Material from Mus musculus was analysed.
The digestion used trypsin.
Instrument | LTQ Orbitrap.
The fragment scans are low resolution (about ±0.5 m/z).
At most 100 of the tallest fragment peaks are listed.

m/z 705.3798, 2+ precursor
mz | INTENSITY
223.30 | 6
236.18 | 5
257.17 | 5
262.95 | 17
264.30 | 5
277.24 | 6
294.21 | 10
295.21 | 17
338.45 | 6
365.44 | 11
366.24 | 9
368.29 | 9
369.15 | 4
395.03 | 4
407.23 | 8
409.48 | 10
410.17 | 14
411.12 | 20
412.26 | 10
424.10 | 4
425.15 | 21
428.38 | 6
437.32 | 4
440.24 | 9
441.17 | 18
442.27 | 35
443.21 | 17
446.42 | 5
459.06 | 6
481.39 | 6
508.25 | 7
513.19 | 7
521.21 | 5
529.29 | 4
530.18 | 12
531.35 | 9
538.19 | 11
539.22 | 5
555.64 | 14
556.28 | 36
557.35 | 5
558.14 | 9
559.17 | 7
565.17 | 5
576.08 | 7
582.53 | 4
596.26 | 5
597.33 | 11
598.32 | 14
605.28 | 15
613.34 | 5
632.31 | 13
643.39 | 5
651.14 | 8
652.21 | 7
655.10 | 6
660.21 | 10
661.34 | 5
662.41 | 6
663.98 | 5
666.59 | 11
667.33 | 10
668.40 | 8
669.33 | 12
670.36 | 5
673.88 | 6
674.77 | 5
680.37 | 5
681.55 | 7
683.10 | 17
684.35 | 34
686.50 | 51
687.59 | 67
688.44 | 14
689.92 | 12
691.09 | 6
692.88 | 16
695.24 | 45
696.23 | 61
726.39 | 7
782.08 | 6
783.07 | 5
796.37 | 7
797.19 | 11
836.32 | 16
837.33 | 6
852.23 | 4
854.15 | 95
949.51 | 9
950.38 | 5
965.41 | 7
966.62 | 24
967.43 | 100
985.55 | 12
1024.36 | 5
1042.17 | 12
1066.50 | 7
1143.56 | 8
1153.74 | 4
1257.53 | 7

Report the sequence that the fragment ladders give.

Precursor m/z 705.3798 at 2+ works out to 1408.745 Da neutral mass.

y ladder from the C-terminus, baseline water + proton = 19.018:
y(n) 368.29: +349.27 = a gap that may be W + Y (this step gives no order)
y(n) 684.35: +316.06 = a gap that may be C(+57.02) + R (this step gives no order)
y(n) 797.19: +112.84 = L/I
y(n) 854.15: +56.96 = G
y(n) 967.43: +113.28 = L/I
y(n) 1066.50: +99.07 = V
How far from the last y ion to MH+? 343.25 = an unassigned stretch

The b series is read from the N-terminus and starts from a proton (1.007):
b(n) 257.17: +256.16 = tentatively K/Q + K/Q
b(n) 613.34: +356.17 = an unassigned stretch
b(n) 726.39: +113.05 = L/I
b(n) 985.55: +259.16 = a gap that may be C(+57.02) + V, or K/Q + M (this step gives no order)
b(n) 1143.56: +158.01 = a gap that may be A + S, or G + T (this step gives no order)
b(n) 1257.53: +113.97 = N
From the end of the b ladder to the whole peptide (MH+, less water): 134.21 = an unassigned stretch

Between the cleavages of b 257.17 and y 1066.50, by the precursor mass: 87.09 = S
Between the cleavages of b 985.55 and y 368.29, by the precursor mass: 56.92 = G
Between the cleavages of b 1143.56 and y 368.29, by the precursor mass: 101.09 = T

Result: [gap 256.16]SVLGL[gap 259.16]GTN[gap 134.21], incomplete where a mass is shown. L stands for leucine or isoleucine, which have the same mass.

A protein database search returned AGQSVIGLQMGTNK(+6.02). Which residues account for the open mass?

AGQ weighs 256.117, for the gap of 256.16.
QM weighs 259.099, for the gap of 259.16.
K(+6.02) weighs 134.115, for the gap of 134.21.
Whole peptide: calculated 1408.744 Da, measured 1408.745.

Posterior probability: 99%
Ion assignments: 257.17 b3, 368.29 y3, 407.23 y4-H2O, 425.15 y4 or b5-H2O, 538.19 b6-H2O or y5-H2O, 556.28 y5 or b6, 596.26 b7-NH3, 613.34 b7, 667.33 y6-NH3, 684.35 y6, 696.23 precursor-H2O++, 726.39 b8, 797.19 y7, 836.32 b9-H2O or y8-H2O, 854.15 y8, 949.51 y9-H2O, 967.43 y9, 985.55 b10, 1024.36 b11-H2O, 1066.50 y10, 1143.56 b12, 1257.53 b13